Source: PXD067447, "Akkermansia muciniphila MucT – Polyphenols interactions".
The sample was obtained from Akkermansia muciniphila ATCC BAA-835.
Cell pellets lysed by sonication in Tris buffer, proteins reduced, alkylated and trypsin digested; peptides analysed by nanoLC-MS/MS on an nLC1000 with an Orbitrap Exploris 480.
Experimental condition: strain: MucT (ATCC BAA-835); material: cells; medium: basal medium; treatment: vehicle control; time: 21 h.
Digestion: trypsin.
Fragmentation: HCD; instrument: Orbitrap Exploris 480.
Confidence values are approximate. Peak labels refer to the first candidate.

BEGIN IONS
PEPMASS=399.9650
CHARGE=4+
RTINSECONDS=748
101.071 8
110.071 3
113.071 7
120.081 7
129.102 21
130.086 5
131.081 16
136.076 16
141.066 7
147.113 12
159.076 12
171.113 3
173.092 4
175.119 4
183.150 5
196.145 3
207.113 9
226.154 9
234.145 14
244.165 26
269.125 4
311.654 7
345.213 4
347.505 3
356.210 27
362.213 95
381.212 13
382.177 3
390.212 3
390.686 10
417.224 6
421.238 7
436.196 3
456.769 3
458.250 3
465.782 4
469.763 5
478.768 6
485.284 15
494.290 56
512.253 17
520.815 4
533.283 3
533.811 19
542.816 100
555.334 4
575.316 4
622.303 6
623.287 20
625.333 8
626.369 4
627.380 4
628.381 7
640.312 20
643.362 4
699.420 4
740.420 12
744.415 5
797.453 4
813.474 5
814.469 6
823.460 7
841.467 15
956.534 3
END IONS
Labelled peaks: y1 (147.113), y7 (814.469), y11^2 (625.333), y11^3 (417.224), y1-18 (129.102), y1-17 (130.086), immonium H (110.071), immonium Y (136.076)
Putative peptide: IAYPSHNPEAKIEK
Assignment confidence: strong
Calculated monoisotopic mass: 1595.8308 Da
Backbone bonds with an ion: 3 of 13
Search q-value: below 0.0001
Protein match: Metal dependent phosphohydrolase (Amuc_0264, B2UMF8)
Residues: 513-526
Precursor neutral mass: 1595.831 Da
Residues the ladder does not order: I1-Y3, P4-N7, P8-E13